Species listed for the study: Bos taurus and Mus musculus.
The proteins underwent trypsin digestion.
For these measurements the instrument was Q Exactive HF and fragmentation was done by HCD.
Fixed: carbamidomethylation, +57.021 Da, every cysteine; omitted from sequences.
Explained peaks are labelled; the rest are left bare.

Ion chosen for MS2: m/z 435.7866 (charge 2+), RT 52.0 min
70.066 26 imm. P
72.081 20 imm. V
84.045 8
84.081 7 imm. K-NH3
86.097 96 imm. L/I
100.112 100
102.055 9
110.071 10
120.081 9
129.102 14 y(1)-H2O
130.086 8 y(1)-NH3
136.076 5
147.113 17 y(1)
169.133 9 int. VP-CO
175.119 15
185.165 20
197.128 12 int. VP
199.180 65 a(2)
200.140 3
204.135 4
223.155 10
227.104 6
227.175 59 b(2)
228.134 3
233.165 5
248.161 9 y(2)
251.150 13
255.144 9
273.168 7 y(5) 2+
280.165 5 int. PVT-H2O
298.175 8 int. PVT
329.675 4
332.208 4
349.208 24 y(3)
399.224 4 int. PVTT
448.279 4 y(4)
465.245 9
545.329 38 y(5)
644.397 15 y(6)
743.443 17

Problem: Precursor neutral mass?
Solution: Take the m/z, subtract 1.00728, multiply what remains by 2, and you get 869.559 Da.

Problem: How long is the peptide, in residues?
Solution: A total of 8 residues.

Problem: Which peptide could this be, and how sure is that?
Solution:
#1 ILVPVTTK, 0.99

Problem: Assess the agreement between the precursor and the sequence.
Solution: 0.0 ppm, based on a calculated m/z of 435.7866.

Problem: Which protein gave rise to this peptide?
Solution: Chaperone Ric-8B (Ric8b, Q80XE1, Mus musculus), residues 79 to 86.